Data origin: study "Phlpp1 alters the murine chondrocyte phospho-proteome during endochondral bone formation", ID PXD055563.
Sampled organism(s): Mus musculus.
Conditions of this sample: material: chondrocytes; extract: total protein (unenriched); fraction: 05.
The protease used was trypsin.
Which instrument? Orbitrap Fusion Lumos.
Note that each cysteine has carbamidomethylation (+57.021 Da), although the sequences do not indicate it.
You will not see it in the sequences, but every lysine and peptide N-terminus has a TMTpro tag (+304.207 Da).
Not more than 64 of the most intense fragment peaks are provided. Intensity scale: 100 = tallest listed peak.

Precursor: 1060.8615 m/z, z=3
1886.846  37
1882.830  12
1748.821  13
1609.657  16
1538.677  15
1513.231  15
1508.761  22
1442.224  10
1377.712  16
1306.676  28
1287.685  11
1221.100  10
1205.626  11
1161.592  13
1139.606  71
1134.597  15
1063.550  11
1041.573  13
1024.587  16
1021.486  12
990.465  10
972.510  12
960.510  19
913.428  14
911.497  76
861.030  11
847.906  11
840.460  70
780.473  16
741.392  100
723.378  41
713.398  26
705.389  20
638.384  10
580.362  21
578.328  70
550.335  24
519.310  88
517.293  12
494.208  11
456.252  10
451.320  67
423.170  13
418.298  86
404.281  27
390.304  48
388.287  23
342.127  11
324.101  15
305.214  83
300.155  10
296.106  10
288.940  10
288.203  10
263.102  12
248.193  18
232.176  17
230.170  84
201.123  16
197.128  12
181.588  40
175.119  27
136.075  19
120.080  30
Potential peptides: no reliable match